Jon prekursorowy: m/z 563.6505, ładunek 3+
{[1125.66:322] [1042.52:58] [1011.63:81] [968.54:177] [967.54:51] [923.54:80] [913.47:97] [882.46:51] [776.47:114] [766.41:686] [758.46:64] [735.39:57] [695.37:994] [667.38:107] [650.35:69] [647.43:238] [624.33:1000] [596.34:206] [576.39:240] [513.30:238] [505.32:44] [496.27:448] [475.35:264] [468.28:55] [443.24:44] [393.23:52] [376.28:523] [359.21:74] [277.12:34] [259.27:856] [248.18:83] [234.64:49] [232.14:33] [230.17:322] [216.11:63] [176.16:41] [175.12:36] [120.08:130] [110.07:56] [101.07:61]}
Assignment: [TMT6plex]-EHQAAFEATVK[TMT6plex]
ID confidence: almost certain, 99%
Not ruled out: -
Chemical formula: C70[13C]8H123N17[15N]2O22; Precursor error: -0.1 ppm; Intensity explained: 71%; Backbone bonds with an ion: 10 of 10; Order not shown by the fragments: none
Peak annotations: 101.07 = immonium Q, 110.07 = immonium H, 120.08 = immonium F, 230.17 = cleaved tag, 277.12 = FE internal, 359.21 = b(1), 376.28 = y(1), 468.28 = a(2), 475.35 = y(2), 496.27 = b(2), 576.39 = y(3), 596.34 = a(3), 624.33 = b(3), 647.43 = y(4), 667.38 = a(4), 695.37 = b(4), 758.46 = y(5)-H2O, 766.41 = b(5), 776.47 = y(5), 913.47 = b(6), 923.54 = y(6), 1042.52 = b(7)

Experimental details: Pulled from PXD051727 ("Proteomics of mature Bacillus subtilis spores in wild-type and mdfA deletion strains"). Sample origin: Bacillus subtilis PY79. Conditions of this sample: strain: PY79; material: mature spores; extract: high pH reversed-phase peptide fraction; fraction: 3. Enzyme: trypsin. Acquisition instrument: Orbitrap Fusion.